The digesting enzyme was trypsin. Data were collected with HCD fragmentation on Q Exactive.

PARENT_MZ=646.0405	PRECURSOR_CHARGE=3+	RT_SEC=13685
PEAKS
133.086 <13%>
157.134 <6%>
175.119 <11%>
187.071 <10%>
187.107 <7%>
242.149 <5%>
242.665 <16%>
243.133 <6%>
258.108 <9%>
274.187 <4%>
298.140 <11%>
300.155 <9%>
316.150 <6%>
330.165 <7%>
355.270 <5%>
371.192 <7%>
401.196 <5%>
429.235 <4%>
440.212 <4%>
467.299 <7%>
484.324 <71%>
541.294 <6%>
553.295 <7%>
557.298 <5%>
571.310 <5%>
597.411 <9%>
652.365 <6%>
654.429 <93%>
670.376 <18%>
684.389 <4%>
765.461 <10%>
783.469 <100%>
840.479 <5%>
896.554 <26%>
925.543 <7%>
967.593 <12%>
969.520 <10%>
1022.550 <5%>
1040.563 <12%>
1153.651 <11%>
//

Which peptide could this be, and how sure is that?
VSELAGLLGEAIEGLPLVR
Certainty: 0.99

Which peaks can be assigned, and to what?
175.119 (y1); 187.071 (int(GE)); 187.107 (b2); 242.149 (int(LAG)); 242.665 (y4++); 243.133 (int(EL)); 258.108 (int(GEA)); 274.187 (y2); 298.140 (b3-H2O); 300.155 (int(LGE)); 316.150 (b3); 330.165 (int(SEL)); 371.192 (int(ELAG)); 429.235 (b4); 467.299 (y4-NH3); 484.324 (y4); 557.298 (b6); 597.411 (y5); 652.365 (b7-H2O); 654.429 (y6); 670.376 (b7); 840.479 (b9); 896.554 (y8); 967.593 (y9); 969.520 (b10); 1022.550 (b11-H2O); 1040.563 (b11); 1153.651 (b12)

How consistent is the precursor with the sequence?
By calculation the m/z is 646.0420, which means an error of -2.3 ppm.